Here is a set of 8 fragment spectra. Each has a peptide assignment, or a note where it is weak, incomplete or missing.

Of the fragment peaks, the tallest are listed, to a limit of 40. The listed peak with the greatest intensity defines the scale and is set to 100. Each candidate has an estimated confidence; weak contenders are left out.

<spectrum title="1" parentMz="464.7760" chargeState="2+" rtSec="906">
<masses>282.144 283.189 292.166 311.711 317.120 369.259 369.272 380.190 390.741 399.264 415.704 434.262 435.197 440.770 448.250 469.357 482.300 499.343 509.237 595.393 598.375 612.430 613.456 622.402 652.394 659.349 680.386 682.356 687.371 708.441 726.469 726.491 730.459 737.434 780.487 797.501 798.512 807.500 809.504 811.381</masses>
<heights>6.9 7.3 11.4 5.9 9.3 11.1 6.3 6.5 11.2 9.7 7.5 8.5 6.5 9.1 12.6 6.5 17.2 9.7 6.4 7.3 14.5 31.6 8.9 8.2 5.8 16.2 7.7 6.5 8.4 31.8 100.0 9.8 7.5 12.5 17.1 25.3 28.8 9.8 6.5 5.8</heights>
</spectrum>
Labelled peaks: 499.343 -> y4, 612.430 -> y5 +I, 726.469 -> y6 +N, 797.501 -> y7 +A, 482.300 -> y4-NH3, 595.393 -> y5-NH3, 780.487 -> y7-NH3, 390.741 -> y7-NH3²⁺, 369.259 -> int IVR
Matches:
1. MANIVRPK, probability 0.65

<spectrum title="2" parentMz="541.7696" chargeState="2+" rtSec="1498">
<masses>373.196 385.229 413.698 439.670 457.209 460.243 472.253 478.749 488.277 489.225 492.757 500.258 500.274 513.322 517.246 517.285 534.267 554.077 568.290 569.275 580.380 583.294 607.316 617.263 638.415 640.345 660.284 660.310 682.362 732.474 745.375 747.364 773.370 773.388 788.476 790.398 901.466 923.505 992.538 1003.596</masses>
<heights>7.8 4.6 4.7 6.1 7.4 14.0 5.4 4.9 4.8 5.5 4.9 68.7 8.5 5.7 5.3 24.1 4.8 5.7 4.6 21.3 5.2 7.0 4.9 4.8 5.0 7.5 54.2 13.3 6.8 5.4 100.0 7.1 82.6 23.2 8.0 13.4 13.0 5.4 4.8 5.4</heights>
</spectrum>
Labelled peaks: none
Matches: none found

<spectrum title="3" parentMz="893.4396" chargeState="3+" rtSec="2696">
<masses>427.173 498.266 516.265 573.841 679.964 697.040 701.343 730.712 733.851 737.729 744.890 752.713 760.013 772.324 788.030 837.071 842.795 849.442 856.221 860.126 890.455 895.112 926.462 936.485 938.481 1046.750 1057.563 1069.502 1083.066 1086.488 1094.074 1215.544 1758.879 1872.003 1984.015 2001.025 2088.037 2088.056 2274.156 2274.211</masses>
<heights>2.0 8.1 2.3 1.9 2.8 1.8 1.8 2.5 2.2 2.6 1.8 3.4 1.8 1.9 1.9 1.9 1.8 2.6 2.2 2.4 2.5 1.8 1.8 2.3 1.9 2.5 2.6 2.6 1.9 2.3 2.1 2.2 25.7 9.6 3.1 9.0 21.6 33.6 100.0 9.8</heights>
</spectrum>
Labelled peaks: none
Matches: no peptide assigned

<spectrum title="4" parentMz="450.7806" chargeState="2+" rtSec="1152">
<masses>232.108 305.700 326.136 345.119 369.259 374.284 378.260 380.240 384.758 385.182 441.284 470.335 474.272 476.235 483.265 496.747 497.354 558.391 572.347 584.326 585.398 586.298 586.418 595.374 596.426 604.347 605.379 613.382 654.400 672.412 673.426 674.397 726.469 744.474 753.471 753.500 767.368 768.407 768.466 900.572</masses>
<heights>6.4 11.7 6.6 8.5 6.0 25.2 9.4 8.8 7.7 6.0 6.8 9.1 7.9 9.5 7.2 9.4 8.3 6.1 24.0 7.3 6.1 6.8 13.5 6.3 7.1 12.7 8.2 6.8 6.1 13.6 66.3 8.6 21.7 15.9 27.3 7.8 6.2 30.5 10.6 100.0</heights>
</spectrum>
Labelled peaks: 558.391 -> y5, 673.426 -> y6 +D, 470.335 -> y4-NH3, 384.758 -> y7-H2O²⁺, 326.136 -> b3-NH3
Matches:
1. NLDAIVKK, probability 0.65

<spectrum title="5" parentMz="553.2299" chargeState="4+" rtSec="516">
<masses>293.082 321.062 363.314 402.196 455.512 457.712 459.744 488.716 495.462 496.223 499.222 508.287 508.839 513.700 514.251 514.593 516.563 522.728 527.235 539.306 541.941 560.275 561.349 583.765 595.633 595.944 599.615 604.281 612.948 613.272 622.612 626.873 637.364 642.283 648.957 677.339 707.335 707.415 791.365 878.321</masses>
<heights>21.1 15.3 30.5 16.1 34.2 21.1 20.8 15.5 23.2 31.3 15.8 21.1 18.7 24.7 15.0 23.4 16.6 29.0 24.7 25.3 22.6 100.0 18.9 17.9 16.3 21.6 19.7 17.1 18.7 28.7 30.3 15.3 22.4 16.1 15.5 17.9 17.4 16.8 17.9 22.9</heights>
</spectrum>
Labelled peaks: none
Matches: unidentified

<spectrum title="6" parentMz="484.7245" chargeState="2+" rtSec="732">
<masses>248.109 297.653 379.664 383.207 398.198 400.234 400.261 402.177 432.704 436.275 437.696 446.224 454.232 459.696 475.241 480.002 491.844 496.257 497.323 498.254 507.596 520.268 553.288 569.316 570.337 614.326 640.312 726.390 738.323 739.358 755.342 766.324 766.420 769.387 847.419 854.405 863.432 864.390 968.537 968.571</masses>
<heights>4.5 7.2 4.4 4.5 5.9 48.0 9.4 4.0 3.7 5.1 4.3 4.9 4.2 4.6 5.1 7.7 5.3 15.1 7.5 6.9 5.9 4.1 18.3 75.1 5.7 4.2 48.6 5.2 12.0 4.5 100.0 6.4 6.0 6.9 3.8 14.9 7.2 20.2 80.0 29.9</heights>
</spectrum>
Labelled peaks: 496.257 -> y4, 640.312 -> y6 +SG, 755.342 -> y7 +D, 854.405 -> y8 +V
Matches:
1. NVDSGSSFR, probability 0.80

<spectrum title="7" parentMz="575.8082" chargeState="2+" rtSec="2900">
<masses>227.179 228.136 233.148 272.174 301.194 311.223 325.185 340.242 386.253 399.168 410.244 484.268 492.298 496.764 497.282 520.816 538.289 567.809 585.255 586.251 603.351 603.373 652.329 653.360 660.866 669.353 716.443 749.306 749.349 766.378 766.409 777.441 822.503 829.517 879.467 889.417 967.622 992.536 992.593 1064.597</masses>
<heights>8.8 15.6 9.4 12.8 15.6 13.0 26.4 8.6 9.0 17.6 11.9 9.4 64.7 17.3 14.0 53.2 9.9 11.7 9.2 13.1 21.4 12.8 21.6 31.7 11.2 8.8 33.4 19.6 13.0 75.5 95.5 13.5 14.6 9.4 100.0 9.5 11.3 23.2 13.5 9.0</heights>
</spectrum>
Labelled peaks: 492.298 -> y4, 652.329 -> y5 +C(cam), 766.378 -> y6 +N, 879.467 -> y7 +L, 992.536 -> y8 +L, 496.764 -> y8²⁺, 749.349 -> y6-NH3
Matches:
1. SALLNC(cam)FLGR, probability 0.90

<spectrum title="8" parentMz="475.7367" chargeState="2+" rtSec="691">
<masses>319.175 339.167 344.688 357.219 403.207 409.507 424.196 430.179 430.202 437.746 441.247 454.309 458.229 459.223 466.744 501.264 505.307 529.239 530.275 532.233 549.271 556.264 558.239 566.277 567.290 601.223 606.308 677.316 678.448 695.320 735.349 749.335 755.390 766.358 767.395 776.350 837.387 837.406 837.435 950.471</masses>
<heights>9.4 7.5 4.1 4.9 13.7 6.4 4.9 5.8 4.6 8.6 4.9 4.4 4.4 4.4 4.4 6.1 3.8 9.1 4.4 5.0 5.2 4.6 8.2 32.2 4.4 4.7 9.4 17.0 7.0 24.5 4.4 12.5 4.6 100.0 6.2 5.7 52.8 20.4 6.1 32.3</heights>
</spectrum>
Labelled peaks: 403.207 -> y3 +NNR, 566.277 -> y4 +Y, 695.320 -> y5 +E, 766.358 -> y6 +A, 837.387 -> y7 +A, 776.350 -> b7, 677.316 -> y5-H2O, 749.335 -> y6-NH3, 530.275 -> b5-H2O, 466.744 -> p-H2O²⁺
Matches:
1. LAAEYNNR, probability 0.98

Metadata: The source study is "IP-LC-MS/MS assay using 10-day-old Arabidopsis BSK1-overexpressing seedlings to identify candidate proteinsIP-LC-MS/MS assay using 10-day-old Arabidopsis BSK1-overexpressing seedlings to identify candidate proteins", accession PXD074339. organism=Arabidopsis thaliana. The proteins had been digested by trypsin. Spectra were recorded on timsTOF Pro using CID fragmentation.